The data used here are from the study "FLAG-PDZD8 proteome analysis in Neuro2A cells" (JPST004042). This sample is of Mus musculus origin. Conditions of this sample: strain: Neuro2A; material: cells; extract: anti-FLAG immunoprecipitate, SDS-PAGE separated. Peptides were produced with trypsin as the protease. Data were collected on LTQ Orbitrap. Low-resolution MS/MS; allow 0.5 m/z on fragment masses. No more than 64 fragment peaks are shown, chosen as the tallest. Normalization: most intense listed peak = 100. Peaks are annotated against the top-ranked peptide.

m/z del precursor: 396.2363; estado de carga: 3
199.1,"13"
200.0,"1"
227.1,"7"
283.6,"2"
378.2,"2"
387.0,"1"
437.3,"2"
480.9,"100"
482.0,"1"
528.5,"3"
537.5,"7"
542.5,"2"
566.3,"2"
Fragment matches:
ion	m/z
y5	566.3
y9^2+	480.9
y10^2+	537.5
b2	227.1
y10-H2O^2+	528.5
a2	199.1
Best hit: LISGIHPPPQK
Match probability: 0.90
PTMs: none | Molecular formula: C55H91N15O14 | Mass error: +0.1 ppm | Explained intensity: 92% | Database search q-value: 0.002 | From protein: PDZ domain-containing protein 8 (Pdzd8, B9EJ80) | Location: 539-549 | Observed mass: 1185.687 Da | Order taken from the database: S3-H6, P7-K11